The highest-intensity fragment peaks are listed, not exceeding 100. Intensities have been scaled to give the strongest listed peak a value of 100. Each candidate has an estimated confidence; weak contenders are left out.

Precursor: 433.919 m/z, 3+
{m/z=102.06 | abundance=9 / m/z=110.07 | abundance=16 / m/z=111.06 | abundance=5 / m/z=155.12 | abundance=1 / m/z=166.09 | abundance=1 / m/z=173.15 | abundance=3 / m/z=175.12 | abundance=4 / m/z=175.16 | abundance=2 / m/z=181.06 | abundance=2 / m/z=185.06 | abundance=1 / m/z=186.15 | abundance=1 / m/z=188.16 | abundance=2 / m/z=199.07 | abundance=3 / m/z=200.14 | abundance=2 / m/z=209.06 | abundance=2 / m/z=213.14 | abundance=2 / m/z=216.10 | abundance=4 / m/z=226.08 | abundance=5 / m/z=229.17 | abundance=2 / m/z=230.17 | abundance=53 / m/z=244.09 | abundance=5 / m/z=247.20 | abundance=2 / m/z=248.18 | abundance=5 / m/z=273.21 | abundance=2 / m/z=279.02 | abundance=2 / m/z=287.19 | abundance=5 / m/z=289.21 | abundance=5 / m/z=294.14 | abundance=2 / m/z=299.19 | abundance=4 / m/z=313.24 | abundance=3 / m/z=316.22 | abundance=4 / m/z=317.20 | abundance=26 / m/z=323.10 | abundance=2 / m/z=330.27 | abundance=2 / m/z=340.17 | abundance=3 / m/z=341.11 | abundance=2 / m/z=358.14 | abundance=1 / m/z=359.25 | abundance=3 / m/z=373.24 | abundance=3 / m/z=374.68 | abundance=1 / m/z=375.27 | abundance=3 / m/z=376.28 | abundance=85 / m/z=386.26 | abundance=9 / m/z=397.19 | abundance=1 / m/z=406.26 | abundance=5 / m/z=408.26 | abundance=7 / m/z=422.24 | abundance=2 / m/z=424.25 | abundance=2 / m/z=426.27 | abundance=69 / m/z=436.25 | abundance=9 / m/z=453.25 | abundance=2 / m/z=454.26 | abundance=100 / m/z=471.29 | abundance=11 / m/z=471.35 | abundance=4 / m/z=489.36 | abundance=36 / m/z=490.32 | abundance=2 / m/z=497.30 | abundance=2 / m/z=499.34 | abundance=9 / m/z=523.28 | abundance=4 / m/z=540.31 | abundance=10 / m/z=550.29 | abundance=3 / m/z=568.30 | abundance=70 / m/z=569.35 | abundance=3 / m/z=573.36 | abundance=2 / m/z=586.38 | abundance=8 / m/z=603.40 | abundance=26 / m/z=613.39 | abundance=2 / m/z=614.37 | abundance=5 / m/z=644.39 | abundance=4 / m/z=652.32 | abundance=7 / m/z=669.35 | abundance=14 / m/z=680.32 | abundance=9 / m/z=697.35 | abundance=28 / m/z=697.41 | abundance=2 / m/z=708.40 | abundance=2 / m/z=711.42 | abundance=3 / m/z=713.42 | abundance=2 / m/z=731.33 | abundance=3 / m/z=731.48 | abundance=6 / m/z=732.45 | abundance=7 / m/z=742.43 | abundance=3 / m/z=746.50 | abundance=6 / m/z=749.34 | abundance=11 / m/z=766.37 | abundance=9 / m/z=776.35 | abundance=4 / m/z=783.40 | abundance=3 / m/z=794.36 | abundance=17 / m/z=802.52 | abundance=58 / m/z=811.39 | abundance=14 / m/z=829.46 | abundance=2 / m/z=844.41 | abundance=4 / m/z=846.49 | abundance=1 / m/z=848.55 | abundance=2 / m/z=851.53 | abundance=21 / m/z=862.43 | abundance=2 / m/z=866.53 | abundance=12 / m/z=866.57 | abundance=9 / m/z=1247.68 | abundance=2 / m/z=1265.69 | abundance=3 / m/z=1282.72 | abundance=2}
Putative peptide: (+229.16)-SHNENLK(+229.16) [0.99]
Elemental formula: C50[13C]8H96N14[15N]2O17
Explained intensity: 67%
Cleavages seen: 6 of 6
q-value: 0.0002
Observed mass: 1298.735 Da
Fragment assignments: 102.06 Imm-E, 110.07 Imm-H, 216.10 internal NE-CO, 226.08 internal NE-H2O, 230.17 whole tag, 244.09 internal NE, 289.21 a1, 317.20 b1, 340.17 b4-H2O++, 358.14 internal NEN, 359.25 y1-NH3, 376.28 y1, 397.19 b5-H2O++, 426.27 a2, 436.25 b2-H2O, 454.26 b2, 471.35 y2-H2O, 489.36 y2, 540.31 a3, 550.29 b3-H2O, 568.30 b3, 586.38 y3-NH3, 603.40 y3, 669.35 a4, 680.32 b4-NH3, 697.35 b4, 732.45 y4, 783.40 a5, 794.36 b5-NH3, 811.39 b5, 829.46 y5-NH3, 846.49 y5

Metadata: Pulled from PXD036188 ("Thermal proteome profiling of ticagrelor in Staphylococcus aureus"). Sample from Staphylococcus aureus. Two-dimensional thermal proteome profiling (temperature and ticagrelor concentration) was used to find proteins whose stability or abundance changes when Staphylococcus aureus lysate or live cells are exposed to the antiplatelet drug ticagrelor. This was part of a study of drug combinations in Gram-positive bacteria, where ticagrelor synergised with cationic antibiotics. Experimental condition: tmt mix: ticagrelor doses and temperatures (2D thermal proteome profiling). Proteins were cut into peptides with trypsin. The peptides were measured on Q Exactive.